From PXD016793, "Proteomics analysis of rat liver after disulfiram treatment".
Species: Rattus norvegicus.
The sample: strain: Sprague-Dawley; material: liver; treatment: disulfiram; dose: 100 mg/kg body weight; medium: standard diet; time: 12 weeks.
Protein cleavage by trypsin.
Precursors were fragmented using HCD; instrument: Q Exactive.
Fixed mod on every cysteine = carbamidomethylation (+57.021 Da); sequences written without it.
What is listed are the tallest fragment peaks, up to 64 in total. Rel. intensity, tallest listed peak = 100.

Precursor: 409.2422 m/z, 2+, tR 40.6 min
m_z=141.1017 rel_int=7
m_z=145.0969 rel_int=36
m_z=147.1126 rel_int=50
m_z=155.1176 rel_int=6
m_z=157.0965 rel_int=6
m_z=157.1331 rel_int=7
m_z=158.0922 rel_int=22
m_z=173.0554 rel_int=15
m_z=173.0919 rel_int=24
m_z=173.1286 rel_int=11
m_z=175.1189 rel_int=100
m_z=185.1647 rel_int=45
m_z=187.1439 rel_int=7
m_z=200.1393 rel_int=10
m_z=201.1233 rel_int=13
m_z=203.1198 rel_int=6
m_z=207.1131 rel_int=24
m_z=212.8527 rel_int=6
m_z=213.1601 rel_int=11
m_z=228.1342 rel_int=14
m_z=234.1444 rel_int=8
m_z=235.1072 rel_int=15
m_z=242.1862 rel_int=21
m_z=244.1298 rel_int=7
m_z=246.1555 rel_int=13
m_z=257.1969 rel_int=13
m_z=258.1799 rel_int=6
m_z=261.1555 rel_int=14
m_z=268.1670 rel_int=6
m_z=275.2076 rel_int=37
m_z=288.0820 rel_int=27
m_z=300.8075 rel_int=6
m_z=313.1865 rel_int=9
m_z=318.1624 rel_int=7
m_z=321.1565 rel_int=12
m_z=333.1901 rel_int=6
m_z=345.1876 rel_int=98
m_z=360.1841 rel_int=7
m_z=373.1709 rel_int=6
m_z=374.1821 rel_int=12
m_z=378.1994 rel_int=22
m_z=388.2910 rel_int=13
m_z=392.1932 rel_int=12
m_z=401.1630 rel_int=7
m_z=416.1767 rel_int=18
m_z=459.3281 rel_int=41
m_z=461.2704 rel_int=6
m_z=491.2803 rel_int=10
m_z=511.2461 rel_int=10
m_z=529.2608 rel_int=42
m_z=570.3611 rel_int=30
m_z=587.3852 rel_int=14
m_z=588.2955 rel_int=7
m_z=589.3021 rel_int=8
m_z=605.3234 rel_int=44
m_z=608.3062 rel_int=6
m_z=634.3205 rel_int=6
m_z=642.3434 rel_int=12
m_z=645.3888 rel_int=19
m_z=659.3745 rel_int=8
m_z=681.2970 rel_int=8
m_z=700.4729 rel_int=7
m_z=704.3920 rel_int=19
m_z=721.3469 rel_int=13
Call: IVNLGSSK
Assignment confidence: 90%
PTMs: none
Elemental formula: C35H64N10O12
Calculated monoisotopic mass: 816.4705 Da
Precursor mass error: -0.8 ppm
Intensity explained: 20%
Bonds covered: 6 of 7
Peak assignments:
m_z=141.1017 rel_int=7 ion=unassigned
m_z=145.0969 rel_int=36 ion=unassigned
m_z=147.1126 rel_int=50 ion=y1+
m_z=155.1176 rel_int=6 ion=unassigned
m_z=157.0965 rel_int=6 ion=unassigned
m_z=157.1331 rel_int=7 ion=unassigned
m_z=158.0922 rel_int=22 ion=unassigned
m_z=173.0554 rel_int=15 ion=unassigned
m_z=173.0919 rel_int=24 ion=unassigned
m_z=173.1286 rel_int=11 ion=unassigned
m_z=175.1189 rel_int=100 ion=unassigned
m_z=185.1647 rel_int=45 ion=a2+
m_z=187.1439 rel_int=7 ion=unassigned
m_z=200.1393 rel_int=10 ion=unassigned
m_z=201.1233 rel_int=13 ion=unassigned
m_z=203.1198 rel_int=6 ion=unassigned
m_z=207.1131 rel_int=24 ion=unassigned
m_z=212.8527 rel_int=6 ion=unassigned
m_z=213.1601 rel_int=11 ion=b2+
m_z=228.1342 rel_int=14 ion=unassigned
m_z=234.1444 rel_int=8 ion=y2+
m_z=235.1072 rel_int=15 ion=unassigned
m_z=242.1862 rel_int=21 ion=unassigned
m_z=244.1298 rel_int=7 ion=unassigned
m_z=246.1555 rel_int=13 ion=unassigned
m_z=257.1969 rel_int=13 ion=unassigned
m_z=258.1799 rel_int=6 ion=unassigned
m_z=261.1555 rel_int=14 ion=unassigned
m_z=268.1670 rel_int=6 ion=unassigned
m_z=275.2076 rel_int=37 ion=unassigned
m_z=288.0820 rel_int=27 ion=unassigned
m_z=300.8075 rel_int=6 ion=unassigned
m_z=313.1865 rel_int=9 ion=unassigned
m_z=318.1624 rel_int=7 ion=unassigned
m_z=321.1565 rel_int=12 ion=unassigned
m_z=333.1901 rel_int=6 ion=unassigned
m_z=345.1876 rel_int=98 ion=unassigned
m_z=360.1841 rel_int=7 ion=y4-H2O+
m_z=373.1709 rel_int=6 ion=unassigned
m_z=374.1821 rel_int=12 ion=unassigned
m_z=378.1994 rel_int=22 ion=y4+
m_z=388.2910 rel_int=13 ion=unassigned
m_z=392.1932 rel_int=12 ion=unassigned
m_z=401.1630 rel_int=7 ion=unassigned
m_z=416.1767 rel_int=18 ion=unassigned
m_z=459.3281 rel_int=41 ion=unassigned
m_z=461.2704 rel_int=6 ion=unassigned
m_z=491.2803 rel_int=10 ion=y5+
m_z=511.2461 rel_int=10 ion=unassigned
m_z=529.2608 rel_int=42 ion=unassigned
m_z=570.3611 rel_int=30 ion=unassigned
m_z=587.3852 rel_int=14 ion=unassigned
m_z=588.2955 rel_int=7 ion=y6-NH3+
m_z=589.3021 rel_int=8 ion=unassigned
m_z=605.3234 rel_int=44 ion=y6+
m_z=608.3062 rel_int=6 ion=unassigned
m_z=634.3205 rel_int=6 ion=unassigned
m_z=642.3434 rel_int=12 ion=unassigned
m_z=645.3888 rel_int=19 ion=unassigned
m_z=659.3745 rel_int=8 ion=unassigned
m_z=681.2970 rel_int=8 ion=unassigned
m_z=700.4729 rel_int=7 ion=unassigned
m_z=704.3920 rel_int=19 ion=y7+
m_z=721.3469 rel_int=13 ion=unassigned